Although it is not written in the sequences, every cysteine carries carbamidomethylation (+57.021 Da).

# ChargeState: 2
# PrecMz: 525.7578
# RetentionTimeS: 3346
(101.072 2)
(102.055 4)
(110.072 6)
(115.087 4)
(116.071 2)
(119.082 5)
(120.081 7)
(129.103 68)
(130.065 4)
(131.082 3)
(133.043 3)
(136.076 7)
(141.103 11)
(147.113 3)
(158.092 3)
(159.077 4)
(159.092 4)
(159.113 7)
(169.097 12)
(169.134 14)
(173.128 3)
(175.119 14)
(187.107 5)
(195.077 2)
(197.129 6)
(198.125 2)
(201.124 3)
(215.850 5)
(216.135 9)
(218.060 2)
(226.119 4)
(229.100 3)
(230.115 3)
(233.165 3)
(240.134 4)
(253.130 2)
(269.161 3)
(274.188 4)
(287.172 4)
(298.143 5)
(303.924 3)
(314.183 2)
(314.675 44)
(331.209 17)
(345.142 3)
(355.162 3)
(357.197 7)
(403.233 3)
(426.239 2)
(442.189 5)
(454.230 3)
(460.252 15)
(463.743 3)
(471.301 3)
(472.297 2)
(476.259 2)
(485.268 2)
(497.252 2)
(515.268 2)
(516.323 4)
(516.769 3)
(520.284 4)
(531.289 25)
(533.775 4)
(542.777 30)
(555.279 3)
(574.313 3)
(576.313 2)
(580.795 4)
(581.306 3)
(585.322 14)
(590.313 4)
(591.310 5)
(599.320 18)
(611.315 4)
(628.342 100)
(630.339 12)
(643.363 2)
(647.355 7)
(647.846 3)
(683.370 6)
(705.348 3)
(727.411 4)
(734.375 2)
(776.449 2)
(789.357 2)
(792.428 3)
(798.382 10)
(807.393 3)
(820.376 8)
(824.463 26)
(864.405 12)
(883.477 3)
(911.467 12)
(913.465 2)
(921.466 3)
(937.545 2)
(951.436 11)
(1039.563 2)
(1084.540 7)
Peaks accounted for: [(175.119, "y1"), (274.188, "y2"), (403.233, "y3"), (516.323, "y4"), (647.355, "y5"), (807.393, "y6"), (864.405, "y7"), (951.436, "y8"), (187.107, "b2"), (158.092, "y1-17"), (630.339, "y5-17"), (169.097, "b2-18"), (226.119, "b3-18"), (159.113, "a2"), (216.135, "a3"), (102.055, "imm. E"), (133.043, "imm. C(cam)")]
Suggested sequence: VSGCMLEVR
Chance of being right: 90%
PTMs: only the fixed ones; Formula: C42H75N13O14S2; Calculated monoisotopic mass: 1049.4998 Da; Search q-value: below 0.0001; Taxon: Mus musculus; Observed mass: 1049.501 Da; Stretches of unproven order: none

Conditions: The specimen is from Mus musculus. Experimental condition: genotype: wild type; health: healthy. enzyme=trypsin. Mass spectrometer: Q Exactive HF-X. Fragmentation method: HCD.